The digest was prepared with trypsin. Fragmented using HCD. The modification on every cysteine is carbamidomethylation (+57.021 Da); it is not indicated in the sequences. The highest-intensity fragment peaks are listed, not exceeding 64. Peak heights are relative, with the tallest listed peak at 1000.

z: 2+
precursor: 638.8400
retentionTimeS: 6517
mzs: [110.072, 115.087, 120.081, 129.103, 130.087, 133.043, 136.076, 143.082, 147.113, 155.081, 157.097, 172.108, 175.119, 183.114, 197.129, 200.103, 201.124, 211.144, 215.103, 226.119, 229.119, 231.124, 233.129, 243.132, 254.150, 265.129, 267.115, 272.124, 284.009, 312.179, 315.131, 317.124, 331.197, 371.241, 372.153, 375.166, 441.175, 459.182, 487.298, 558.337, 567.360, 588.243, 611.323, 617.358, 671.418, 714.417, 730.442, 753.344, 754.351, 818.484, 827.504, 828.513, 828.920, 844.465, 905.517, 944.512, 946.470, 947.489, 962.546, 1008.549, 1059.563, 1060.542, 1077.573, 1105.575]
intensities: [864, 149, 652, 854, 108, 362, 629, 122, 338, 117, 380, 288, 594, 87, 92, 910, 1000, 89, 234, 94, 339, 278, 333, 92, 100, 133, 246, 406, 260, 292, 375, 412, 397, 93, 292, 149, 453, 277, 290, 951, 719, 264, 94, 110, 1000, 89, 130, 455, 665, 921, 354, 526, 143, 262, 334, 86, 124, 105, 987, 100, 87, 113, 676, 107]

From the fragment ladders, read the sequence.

A precursor at m/z 638.8400 with charge 2+ means a neutral mass of 1275.665 Da.

We read the y series from the C-terminus, starting from water plus a proton (19.018):
y1 147.113: +128.095 = K
y3 331.197: +184.084 = a gap consistent with P + S
y4 487.298: +156.101 = R
y5 558.337: +71.039 = A
y6 671.418: +113.081 = L/I
y7 818.484: +147.066 = F
y8 905.517: +87.033 = S
y9 962.546: +57.029 = G
y10 1077.573: +115.027 = D
End of the y ladder to MH+: 199.10 = a gap consistent with A + Q

b-ion ladder, read starting at the N-terminus, from a single proton (1.007):
b2 200.103: +199.096 = a gap consistent with A + Q
b3 315.131: +115.028 = D
b4 372.153: +57.022 = G
b5 459.182: +87.029 = S
b(n) 946.470: +487.288 = an open gap
MH+ less water exceeds the last b ion by 312.19, corresponding to perhaps R + R

The steps fix {199.096}DGSFLAR{184.084}K, where a mass stands for residues that they leave open. Read L as L or I.

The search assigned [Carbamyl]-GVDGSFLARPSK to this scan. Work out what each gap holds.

- [Carbamyl]-GV: calculated 199.096, observed 199.096
- PS: calculated 184.085, observed 184.084
Total: 1275.657 Da calculated, 1275.665 Da from the precursor.

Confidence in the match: high, 99%
Fragment matches: 147.113 = y1, 331.197 = y3, 487.298 = y4, 558.337 = y5, 671.418 = y6, 818.484 = y7, 905.517 = y8, 962.546 = y9, 1077.573 = y10, 200.103 = b2, 315.131 = b3, 372.153 = b4, 459.182 = b5, 946.470 = b9, 129.103 = y1-H2O, 130.087 = y1-NH3, 1059.563 = y10-H2O, 1060.542 = y10-NH3, 441.175 = b5-H2O, 588.243 = b6-H2O, 172.108 = a2, 215.103 = int VD, 272.124 = int VDG, 120.081 = immonium F